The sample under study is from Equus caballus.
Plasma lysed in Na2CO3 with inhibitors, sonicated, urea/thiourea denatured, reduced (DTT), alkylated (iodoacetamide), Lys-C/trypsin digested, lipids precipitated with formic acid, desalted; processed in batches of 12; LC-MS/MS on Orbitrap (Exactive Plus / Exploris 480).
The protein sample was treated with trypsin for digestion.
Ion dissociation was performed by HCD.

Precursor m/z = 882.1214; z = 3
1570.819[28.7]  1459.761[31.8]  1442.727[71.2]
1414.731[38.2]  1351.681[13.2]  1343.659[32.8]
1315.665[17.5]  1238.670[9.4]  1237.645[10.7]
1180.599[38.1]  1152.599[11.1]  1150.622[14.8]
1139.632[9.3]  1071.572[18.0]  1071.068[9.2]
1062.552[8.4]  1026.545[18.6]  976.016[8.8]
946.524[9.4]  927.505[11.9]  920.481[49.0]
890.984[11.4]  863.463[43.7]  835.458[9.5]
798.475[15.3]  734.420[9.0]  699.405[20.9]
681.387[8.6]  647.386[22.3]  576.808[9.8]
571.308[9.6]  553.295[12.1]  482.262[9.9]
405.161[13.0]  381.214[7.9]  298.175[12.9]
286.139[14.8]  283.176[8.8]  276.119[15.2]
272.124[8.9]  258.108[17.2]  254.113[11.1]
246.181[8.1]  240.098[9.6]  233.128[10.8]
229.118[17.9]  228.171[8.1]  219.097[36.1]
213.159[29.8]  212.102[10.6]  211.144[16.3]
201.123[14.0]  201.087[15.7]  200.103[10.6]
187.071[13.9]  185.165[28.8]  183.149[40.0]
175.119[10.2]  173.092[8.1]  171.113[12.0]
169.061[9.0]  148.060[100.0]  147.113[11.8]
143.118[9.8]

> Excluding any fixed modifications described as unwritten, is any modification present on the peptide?
No reportable modification.

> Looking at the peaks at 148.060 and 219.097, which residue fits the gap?
The gap is 71.037, which matches alanine (A), residue mass 71.037.

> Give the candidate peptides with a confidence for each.
1. LRTYLSEGPYYVKPISTTAVEGAE (high)

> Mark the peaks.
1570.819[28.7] [b13]  1459.761[31.8] [unassigned]  1442.727[71.2] [b12]
1414.731[38.2] [a12]  1351.681[13.2] [unassigned]  1343.659[32.8] [b11]
1315.665[17.5] [a11]  1238.670[9.4] [unassigned]  1237.645[10.7] [unassigned]
1180.599[38.1] [b10]  1152.599[11.1] [a10]  1150.622[14.8] [unassigned]
1139.632[9.3] [unassigned]  1071.572[18.0] [b19 2+ iso1]  1071.068[9.2] [b19 2+]
1062.552[8.4] [b19-NH3 2+]  1026.545[18.6] [b18-H2O 2+]  976.016[8.8] [b17-H2O 2+]
946.524[9.4] [unassigned]  927.505[11.9] [unassigned]  920.481[49.0] [b8]
890.984[11.4] [b15 2+]  863.463[43.7] [b7]  835.458[9.5] [unassigned]
798.475[15.3] [unassigned]  734.420[9.0] [b6]  699.405[20.9] [unassigned]
681.387[8.6] [unassigned]  647.386[22.3] [b5]  576.808[9.8] [unassigned]
571.308[9.6] [PISTTA internal]  553.295[12.1] [unassigned]  482.262[9.9] [unassigned]
405.161[13.0] [y4]  381.214[7.9] [unassigned]  298.175[12.9] [PIS internal]
286.139[14.8] [VEG internal]  283.176[8.8] [unassigned]  276.119[15.2] [y3]
272.124[8.9] [unassigned]  258.108[17.2] [y3-H2O]  254.113[11.1] [unassigned]
246.181[8.1] [unassigned]  240.098[9.6] [unassigned]  233.128[10.8] [unassigned]
229.118[17.9] [VE internal]  228.171[8.1] [VK internal]  219.097[36.1] [y2]
213.159[29.8] [unassigned]  212.102[10.6] [unassigned]  211.144[16.3] [PI internal]
201.123[14.0] [LS internal]  201.087[15.7] [y2-H2O]  200.103[10.6] [unassigned]
187.071[13.9] [EG internal]  185.165[28.8] [unassigned]  183.149[40.0] [PI-CO internal]
175.119[10.2] [unassigned]  173.092[8.1] [TA internal]  171.113[12.0] [AV internal]
169.061[9.0] [EG-H2O internal]  148.060[100.0] [y1]  147.113[11.8] [unassigned]
143.118[9.8] [AV-CO internal]